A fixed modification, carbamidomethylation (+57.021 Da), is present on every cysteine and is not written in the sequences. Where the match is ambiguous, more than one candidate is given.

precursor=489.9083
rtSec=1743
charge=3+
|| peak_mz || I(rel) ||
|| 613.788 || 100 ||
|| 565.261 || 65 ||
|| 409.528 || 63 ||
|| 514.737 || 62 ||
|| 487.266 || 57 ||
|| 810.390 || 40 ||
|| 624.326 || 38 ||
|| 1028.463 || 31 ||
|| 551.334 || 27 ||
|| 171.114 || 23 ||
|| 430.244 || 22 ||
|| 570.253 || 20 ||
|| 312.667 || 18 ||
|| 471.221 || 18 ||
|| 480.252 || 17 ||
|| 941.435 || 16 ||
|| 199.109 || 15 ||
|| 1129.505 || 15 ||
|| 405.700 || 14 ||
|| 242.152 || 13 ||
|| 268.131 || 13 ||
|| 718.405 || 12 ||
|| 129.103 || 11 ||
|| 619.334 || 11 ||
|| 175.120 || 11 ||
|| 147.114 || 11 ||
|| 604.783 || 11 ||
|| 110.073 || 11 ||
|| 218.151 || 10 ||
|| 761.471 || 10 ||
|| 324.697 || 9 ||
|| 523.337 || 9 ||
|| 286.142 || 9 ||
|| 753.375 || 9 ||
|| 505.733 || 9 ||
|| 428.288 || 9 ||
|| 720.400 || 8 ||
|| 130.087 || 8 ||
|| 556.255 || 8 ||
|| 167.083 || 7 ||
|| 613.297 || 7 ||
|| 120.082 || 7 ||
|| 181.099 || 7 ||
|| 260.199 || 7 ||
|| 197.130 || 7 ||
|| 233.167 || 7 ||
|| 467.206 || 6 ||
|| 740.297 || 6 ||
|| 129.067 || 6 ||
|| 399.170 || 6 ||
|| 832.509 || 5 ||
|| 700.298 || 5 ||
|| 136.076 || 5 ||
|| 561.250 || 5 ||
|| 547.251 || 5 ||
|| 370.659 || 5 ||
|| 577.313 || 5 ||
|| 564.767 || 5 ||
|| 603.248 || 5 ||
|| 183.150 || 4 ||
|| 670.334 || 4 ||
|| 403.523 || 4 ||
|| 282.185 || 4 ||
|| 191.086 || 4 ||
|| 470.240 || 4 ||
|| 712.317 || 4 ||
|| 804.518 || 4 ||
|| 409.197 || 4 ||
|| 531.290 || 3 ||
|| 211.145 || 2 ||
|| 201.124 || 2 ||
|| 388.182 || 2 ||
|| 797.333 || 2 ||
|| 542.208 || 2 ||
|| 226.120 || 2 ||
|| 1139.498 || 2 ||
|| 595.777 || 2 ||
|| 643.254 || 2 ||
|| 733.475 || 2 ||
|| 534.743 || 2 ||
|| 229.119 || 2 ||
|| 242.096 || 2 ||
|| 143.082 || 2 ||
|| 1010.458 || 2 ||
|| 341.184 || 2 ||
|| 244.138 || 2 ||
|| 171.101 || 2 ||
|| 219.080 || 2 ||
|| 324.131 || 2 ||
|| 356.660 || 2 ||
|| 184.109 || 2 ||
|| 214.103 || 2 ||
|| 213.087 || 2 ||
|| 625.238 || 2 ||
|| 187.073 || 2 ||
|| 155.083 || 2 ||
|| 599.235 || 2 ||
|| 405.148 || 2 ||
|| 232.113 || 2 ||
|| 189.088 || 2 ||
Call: GALPTSMGQ[Deamidated]HGPSAR, probability 99%
Intensity explained: 69%
Protein: Tumor necrosis factor receptor superfamily member 10A (TNFRSF10A, O00220)
Location: 53-67
Species: Homo sapiens
Residues whose order the peaks leave open: G1-A2, P12-A14
Assignments:
y12 2+	613.79
y11 2+	565.26
y12 3+	409.53
y10 2+	514.74
y5	487.27
y8	810.39
y6	624.33
y10	1028.46
int. PT-CO	171.11
y4	430.24
y6 2+	312.67
y9 2+	471.22
y9	941.44
int. PT	199.11
y11	1129.51
y8 2+	405.70
b3	242.15
int. PTS-H2O	268.13
y1	175.12
y12-H2O 2+	604.78
imm(H)	110.07
int. PTS	286.14
y7	753.38
y10-H2O 2+	505.73
y11-H2O 2+	556.26
int. PT-H2O	181.10
b2	129.07
int. PTSMGQ[Deamidated]	603.25
int. LP-CO	183.15
y13 2+	670.33
int. ALP	282.19
int. SM-CO	191.09
y5-NH3	470.24
int. LP	211.15
y10-H2O	1010.46
y5 2+	244.14
int. SM	219.08
int. GQ[Deamidated]H	324.13
int. GQ[Deamidated]	187.07
int. GP	155.08
int. SMGQ[Deamidated]	405.15
int. TS	189.09

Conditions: Sample: Homo sapiens. Peptides were produced with trypsin as the protease. Fragmentation technique: HCD.